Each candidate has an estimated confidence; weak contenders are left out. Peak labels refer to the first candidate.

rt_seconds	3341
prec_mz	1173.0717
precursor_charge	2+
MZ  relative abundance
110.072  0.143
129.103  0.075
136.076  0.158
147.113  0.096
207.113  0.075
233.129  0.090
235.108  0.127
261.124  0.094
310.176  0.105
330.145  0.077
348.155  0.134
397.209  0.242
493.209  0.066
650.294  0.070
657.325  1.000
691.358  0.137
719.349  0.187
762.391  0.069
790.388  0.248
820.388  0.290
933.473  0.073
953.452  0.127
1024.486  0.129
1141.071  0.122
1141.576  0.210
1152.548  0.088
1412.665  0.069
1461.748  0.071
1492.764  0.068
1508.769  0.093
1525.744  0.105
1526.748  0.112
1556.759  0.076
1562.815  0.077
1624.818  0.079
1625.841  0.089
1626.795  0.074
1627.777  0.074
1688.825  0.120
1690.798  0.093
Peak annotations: H immonium (110.072), y1-H2O (129.103), Y immonium (136.076), y1 (147.113), a2 (207.113), YP-CO internal (233.129), b2 (235.108), YP internal (261.124), y2 (310.176), PYS-H2O internal (330.145), PYS internal (348.155), y3 (397.209), b11^2 (650.294), y5 (657.325), a6 (691.358), b6 (719.349), a7 (762.391), b7 (790.388), y6 (820.388), y7 (933.473), b8 (953.452), b9 (1024.486), precursor-CH4SO^2 (1141.071), precursor-CH4SO^2 M+1 (1141.576), b10 (1152.548), b12 (1412.665), b13-CH4SO (1461.748), b13 (1525.744), b13 M+1 (1526.748), b14-CH4SO (1624.818), y13 (1626.795), b14 (1688.825)
Call: AYLSFHAYAQM[+15.9949]LLYPYSYK
Certainty: 99%
Chemical formula: C114H157N23O29S; Theoretical neutral mass: 2344.1238 Da; Precursor error: +2.1 ppm; Intensity explained: 88%; Backbone bonds with an ion: 13 of 18; Species: Homo sapiens; Observed mass: 2344.129 Da

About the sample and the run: The sample derives from Homo sapiens. Proteolytic enzyme: trypsin. Note that fragmentation was by HCD.